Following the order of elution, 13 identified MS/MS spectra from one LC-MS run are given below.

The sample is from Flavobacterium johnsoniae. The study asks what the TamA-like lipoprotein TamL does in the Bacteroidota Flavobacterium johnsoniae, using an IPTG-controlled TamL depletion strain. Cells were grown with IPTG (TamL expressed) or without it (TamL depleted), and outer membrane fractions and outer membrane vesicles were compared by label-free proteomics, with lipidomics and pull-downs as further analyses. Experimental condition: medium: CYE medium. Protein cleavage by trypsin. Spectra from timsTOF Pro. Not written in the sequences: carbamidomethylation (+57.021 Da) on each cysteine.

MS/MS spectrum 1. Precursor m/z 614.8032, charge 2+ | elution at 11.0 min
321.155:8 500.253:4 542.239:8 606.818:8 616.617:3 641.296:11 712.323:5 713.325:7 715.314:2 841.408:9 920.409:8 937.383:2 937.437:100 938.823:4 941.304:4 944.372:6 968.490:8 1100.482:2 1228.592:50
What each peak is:
* 321.16 = y2-NH3
* 500.25 = b4-NH3
* 542.24 = y9-NH3++
* 641.30 = y5
* 712.32 = y6
* 920.41 = y8-NH3
* 937.44 = y8
* 1100.48 = y9
* 1228.59 = precursor
Sequence: KYPQASESYR, very likely
Molecular formula: C54H81N15O18 | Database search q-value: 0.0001

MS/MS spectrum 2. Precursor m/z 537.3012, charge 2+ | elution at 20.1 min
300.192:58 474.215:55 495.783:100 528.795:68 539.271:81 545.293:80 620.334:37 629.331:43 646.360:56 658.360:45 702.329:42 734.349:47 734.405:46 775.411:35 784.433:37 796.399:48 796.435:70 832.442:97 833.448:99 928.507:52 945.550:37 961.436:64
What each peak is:
* 300.19 = y3-NH3
* 528.80 = precursor-NH3++
* 629.33 = y6-NH3
* 646.36 = y6
* 796.40 = b8-H2O
* 832.44 = y8
* 833.45 = y8 13C
* 928.51 = y9-NH3
* 945.55 = y9
Sequence: QIVSTNNGLK, very likely
Molecular formula: C45H80N14O16 | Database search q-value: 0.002

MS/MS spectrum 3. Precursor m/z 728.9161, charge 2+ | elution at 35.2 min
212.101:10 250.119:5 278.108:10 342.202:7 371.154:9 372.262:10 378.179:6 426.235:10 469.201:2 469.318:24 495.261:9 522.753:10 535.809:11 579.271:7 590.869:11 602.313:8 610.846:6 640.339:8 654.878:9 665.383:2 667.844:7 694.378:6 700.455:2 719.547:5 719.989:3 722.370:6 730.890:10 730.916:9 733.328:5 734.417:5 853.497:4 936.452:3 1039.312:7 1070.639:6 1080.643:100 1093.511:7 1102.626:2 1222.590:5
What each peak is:
* 250.12 = a2
* 278.11 = b2
* 372.26 = y3
* 426.24 = int(PINT)
* 469.32 = y4
* 1080.64 = y10
Sequence: NYVPINTSVPPKK, very likely
Molecular formula: C67H109N17O19 | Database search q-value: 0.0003

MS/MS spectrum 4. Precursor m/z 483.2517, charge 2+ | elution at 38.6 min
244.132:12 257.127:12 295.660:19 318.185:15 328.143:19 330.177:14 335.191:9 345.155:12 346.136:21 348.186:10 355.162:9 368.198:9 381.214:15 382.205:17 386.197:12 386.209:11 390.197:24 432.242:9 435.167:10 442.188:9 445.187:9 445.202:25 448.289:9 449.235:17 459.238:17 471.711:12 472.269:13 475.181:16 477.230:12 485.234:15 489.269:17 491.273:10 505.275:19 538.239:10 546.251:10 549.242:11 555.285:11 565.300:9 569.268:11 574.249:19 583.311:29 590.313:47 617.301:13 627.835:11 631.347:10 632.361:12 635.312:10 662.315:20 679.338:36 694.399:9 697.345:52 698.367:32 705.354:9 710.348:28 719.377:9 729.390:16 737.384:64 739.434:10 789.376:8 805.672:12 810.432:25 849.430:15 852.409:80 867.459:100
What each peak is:
* 244.13 = y2-NH3
* 295.66 = y5++
* 348.19 = a3
* 390.20 = y3
* 449.24 = a4
* 477.23 = b4
* 489.27 = y4
* 590.31 = y5
* 705.35 = b6
* 719.38 = y6-H2O
* 737.38 = y6
* 852.41 = y7
Sequence: LDFTVENK, near certain
Molecular formula: C43H68N10O15 | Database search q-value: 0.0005

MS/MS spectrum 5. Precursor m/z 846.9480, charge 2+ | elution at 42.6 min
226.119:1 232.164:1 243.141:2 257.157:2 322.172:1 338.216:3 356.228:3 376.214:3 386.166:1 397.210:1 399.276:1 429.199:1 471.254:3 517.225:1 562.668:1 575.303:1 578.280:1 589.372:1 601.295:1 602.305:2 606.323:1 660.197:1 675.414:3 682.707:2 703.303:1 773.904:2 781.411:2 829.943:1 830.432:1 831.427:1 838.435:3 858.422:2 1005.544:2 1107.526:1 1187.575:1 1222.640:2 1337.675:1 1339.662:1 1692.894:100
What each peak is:
* 226.12 = b2-NH3
* 243.14 = b2
* 338.22 = b3-H2O
* 356.23 = b3
* 376.21 = y3
* 471.25 = b4
* 601.30 = b5-NH3
* 675.41 = y6
* 773.90 = b14++
* 781.41 = y14-NH3++
* 838.44 = precursor-NH3++
* 1187.58 = b11-NH3
* 1222.64 = y11
* 1337.68 = y12
* 1692.89 = precursor
Sequence: NKIDFASQNSVLTQK, very likely
Molecular formula: C73H121N21O25 | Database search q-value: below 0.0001

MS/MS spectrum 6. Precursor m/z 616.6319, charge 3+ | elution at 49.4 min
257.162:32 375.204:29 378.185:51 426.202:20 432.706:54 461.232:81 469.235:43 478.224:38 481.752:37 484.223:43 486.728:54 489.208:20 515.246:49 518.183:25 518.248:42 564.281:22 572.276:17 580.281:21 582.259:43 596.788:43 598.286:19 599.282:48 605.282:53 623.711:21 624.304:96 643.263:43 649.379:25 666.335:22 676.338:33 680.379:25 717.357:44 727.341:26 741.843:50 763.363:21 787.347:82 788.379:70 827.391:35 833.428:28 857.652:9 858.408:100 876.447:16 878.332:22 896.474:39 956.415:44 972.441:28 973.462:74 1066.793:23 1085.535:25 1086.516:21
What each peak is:
* 257.16 = y2-H2O
* 375.20 = int(FLN)
* 461.23 = y4
* 469.24 = b4-H2O
* 486.73 = y8++
* 598.29 = b5-H2O
* 624.30 = y5
* 763.36 = b6
* 787.35 = y6
* 858.41 = y7
* 876.45 = b7
* 972.44 = y8
* 973.46 = b8-NH3
* 1085.54 = y9
Sequence: EKQTEFLNAYYDAQK, very likely
Molecular formula: C83H122N20O28 | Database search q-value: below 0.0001

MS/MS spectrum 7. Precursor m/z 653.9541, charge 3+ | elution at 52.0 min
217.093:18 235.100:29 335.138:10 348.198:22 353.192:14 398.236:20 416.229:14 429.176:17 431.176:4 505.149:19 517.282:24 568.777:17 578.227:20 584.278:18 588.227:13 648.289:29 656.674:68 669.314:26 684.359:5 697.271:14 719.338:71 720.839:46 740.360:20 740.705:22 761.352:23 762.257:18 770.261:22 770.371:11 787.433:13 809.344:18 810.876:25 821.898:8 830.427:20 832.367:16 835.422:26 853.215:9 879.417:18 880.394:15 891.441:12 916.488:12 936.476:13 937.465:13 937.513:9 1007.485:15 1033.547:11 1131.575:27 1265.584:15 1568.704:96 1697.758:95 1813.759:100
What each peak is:
* 431.18 = int(TAEE)
* 568.78 = y10++
* 648.29 = precursor-NH3+++
* 719.34 = y13++
* 879.42 = y8
* 1007.49 = y9
* 1265.58 = y11
* 1568.70 = y14
* 1697.76 = y15
* 1813.76 = b16
Sequence: FDEMTAEEKADMFNGPK, near certain
Molecular formula: C84H126N20O30S2 | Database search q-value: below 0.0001

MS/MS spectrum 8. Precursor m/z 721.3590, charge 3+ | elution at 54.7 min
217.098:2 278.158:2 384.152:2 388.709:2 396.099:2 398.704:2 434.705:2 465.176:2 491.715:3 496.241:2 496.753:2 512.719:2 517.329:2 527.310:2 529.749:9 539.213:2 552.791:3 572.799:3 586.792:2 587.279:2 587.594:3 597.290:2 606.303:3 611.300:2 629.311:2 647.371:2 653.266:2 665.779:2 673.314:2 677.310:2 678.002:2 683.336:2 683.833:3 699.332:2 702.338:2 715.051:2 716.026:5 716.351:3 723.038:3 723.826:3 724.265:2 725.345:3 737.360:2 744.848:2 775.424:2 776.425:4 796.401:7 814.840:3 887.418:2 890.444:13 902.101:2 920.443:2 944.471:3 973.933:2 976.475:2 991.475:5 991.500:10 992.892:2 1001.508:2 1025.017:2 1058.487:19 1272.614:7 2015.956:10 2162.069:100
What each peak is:
* 398.70 = b7++
* 496.24 = y8++
* 517.33 = y4
* 529.75 = b9++
* 552.79 = y9++
* 683.83 = y11++
* 725.35 = b6
* 775.42 = y6
* 796.40 = b7
* 887.42 = b15++
* 890.44 = y7
* 991.50 = y8
* 1058.49 = b9
* 1272.61 = b11
* 2015.96 = b17
* 2162.07 = precursor
Sequence: NPLREDAFDITDEEKIEK, near certain
Molecular formula: C93H148N24O35 | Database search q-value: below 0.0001

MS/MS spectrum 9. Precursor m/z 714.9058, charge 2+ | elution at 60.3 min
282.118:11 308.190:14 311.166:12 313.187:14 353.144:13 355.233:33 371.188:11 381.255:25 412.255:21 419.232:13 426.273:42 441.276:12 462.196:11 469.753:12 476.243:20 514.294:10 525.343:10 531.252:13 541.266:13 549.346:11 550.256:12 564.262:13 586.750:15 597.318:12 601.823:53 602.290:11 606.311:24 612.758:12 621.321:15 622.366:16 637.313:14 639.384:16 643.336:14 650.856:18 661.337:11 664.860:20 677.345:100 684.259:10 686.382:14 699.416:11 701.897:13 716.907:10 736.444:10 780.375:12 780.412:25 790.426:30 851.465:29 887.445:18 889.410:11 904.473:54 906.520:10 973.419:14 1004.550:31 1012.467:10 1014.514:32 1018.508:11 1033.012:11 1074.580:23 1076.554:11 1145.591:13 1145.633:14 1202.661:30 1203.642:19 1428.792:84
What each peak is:
* 313.19 = int(LGAA)
* 355.23 = b4
* 426.27 = b5
* 525.34 = b6
* 601.82 = y13++
* 606.31 = y6
* 622.37 = b7-NH3
* 639.38 = b7
* 677.35 = y7
* 790.43 = y8
* 887.45 = y9-NH3
* 904.47 = y9
* 1074.58 = y11
* 1145.63 = y12
* 1202.66 = y13
Sequence: LLGAAVNIASSADVK, near certain
Molecular formula: C62H109N17O21 | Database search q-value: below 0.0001

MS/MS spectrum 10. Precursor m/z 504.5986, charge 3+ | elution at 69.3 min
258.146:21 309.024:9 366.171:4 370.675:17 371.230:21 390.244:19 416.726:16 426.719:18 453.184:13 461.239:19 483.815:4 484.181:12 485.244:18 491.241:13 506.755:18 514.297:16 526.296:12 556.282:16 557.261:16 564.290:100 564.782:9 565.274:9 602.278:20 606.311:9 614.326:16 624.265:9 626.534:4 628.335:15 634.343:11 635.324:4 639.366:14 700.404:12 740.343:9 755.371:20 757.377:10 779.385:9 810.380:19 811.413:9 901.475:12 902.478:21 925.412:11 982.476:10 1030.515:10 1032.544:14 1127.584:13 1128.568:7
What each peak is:
* 258.15 = a3
* 371.23 = y3-H2O
* 506.76 = y8-H2O++
* 526.30 = y4
* 564.29 = y9++
* 602.28 = int(PEFDL)
* 901.48 = y7
* 1030.52 = y8
* 1127.58 = y9
Sequence: DVAVPEFDLHIEK, very likely
Molecular formula: C69H106N16O22 | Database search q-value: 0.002

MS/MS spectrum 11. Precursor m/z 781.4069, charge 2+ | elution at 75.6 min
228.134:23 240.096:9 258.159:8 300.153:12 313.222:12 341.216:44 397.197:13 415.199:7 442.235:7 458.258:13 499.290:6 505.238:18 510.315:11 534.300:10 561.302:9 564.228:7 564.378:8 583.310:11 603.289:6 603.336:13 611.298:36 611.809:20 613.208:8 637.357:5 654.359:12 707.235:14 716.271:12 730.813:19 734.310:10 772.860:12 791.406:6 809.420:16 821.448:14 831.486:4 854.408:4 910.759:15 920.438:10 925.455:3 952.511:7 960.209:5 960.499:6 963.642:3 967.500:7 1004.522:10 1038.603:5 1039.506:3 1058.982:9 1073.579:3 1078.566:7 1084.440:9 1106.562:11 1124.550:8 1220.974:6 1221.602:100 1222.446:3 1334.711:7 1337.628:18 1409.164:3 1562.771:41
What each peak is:
* 228.13 = b2
* 313.22 = a3
* 341.22 = b3
* 603.34 = y5
* 611.30 = y11++
* 1124.55 = y10
* 1221.60 = y11
Sequence: NLIPSATDFDIIDK, very likely
Molecular formula: C70H112N16O24 | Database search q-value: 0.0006

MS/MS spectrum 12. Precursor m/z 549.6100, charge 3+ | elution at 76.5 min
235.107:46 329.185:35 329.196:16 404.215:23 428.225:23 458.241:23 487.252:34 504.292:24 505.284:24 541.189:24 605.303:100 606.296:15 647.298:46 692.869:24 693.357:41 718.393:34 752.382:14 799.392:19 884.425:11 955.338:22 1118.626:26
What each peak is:
* 235.11 = a2
* 329.20 = y3
* 458.24 = y4
* 541.19 = b4
* 605.30 = y5
* 692.87 = y11++
* 718.39 = y6
Sequence: FDYDKLFIFEGPR, near certain
Molecular formula: C80H111N17O21 | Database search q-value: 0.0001

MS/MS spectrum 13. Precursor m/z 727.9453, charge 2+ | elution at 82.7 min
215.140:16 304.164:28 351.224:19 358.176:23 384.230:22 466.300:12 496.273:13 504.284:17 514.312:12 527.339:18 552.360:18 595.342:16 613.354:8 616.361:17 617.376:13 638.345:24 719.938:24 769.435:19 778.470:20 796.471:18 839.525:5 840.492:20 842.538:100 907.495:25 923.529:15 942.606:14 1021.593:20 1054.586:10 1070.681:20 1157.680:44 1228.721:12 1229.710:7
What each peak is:
* 496.27 = b5-H2O
* 595.34 = b6-H2O
* 613.35 = b6
* 616.36 = y5
* 839.53 = b8
* 842.54 = y7
* 1157.68 = y10
* 1228.72 = y11
Sequence: LLASEVLINLIEK, very likely
Molecular formula: C67H119N15O20 | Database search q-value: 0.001